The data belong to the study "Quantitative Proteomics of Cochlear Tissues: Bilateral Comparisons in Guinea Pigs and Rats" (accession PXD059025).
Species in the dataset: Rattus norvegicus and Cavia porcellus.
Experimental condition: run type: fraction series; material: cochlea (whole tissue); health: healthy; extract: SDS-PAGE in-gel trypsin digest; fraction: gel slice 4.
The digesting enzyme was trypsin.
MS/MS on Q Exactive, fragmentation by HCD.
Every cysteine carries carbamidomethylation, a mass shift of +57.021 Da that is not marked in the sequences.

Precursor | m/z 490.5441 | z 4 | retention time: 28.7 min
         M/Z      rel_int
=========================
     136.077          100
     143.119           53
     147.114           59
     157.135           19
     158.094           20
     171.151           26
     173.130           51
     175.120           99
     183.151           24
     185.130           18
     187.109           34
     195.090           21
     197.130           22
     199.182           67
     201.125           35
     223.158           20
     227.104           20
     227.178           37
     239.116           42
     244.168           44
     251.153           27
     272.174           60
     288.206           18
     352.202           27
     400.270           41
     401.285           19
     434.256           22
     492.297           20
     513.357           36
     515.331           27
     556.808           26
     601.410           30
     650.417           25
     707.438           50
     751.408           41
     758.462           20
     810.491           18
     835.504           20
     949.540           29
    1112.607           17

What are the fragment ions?
imm(Y) = 136.08, y1-NH3 = 158.09, a2 = 171.15, y1 = 175.12, y2 = 272.17, internal THL = 352.20, y3 = 400.27, y4 = 513.36, y9^2 = 556.81, y5 = 650.42, y6 = 707.44, y7 = 835.50, y8 = 949.54, y9 = 1112.61

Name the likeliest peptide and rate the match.
- VVTHLLALYNQGHIKPR - 99%

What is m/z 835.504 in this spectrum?
m/z 835.504 is assigned as y7, that is, the last 7 residues (QGHIKPR), charge 1+.

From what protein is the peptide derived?
Synaptic vesicle membrane protein VAT-1 homolog (Vat1, Q3MIE4, Rattus norvegicus), residues 352 to 368.